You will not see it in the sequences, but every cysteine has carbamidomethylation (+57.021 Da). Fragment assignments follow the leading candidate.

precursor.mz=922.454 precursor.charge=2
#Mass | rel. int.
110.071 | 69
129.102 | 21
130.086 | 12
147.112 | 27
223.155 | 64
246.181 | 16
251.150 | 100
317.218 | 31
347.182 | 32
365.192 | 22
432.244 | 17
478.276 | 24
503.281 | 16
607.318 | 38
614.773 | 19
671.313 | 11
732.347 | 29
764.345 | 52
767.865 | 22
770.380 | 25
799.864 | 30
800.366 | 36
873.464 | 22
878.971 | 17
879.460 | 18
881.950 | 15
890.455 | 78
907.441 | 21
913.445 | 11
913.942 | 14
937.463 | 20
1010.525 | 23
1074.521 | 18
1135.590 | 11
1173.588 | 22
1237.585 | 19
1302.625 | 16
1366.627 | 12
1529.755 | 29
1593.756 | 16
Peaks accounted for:
* 147.112 = y1 +K
* 246.181 = y2 +V
* 317.218 = y3 +A
* 432.244 = y4 +D
* 503.281 = y5 +A
* 937.463 = y9
* 1074.521 = y10 +H
* 1237.585 = y11 +Y
* 1366.627 = y12 +E
* 1593.756 = y14 +NL
* 251.150 = b2 +HL
* 365.192 = b3 +N
* 478.276 = b4 +L
* 607.318 = b5 +E
* 770.380 = b6 +Y
* 907.441 = b7 +H
* 614.773 = b10^2+ +SSM(ox)
* 671.313 = b11^2+ +I
* 764.345 = b13^2+ +AD
* 799.864 = b14^2+ +A
* 129.102 = y1-18
* 130.086 = y1-17
* 873.464 = y9-64
* 1010.525 = y10-64
* 1173.588 = y11-64
* 1302.625 = y12-64
* 1529.755 = y14-64
* 347.182 = b3-18
* 223.155 = a2
* 890.455 = precursor-64^2+
* 913.445 = precursor-18^2+
* 913.942 = precursor-17^2+
* 110.071 = Imm-H
* 800.366 = b14^2+ isotope
Sequence: HLNLEYHSSM(ox)IADAVK - 99%
Mods: oxidation on M10
Calculated monoisotopic mass: 1842.8934 Da
Matched intensity: 90%
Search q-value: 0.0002
Protein match: Isocitrate dehydrogenase [NAD] subunit beta, mitochondrial (IDH3B, O43837)
Residues: 335-350
Organism: Homo sapiens
Order not shown by the fragments: H1-L2, S8-M10

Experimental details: organism=Homo sapiens. Recorded for this sample: material: right atrium biopsy; clinical group: mitral valve regurgitation; fraction: 12. The sample was digested using trypsin. The fragmentation method was HCD, and the measurements were made on Q Exactive.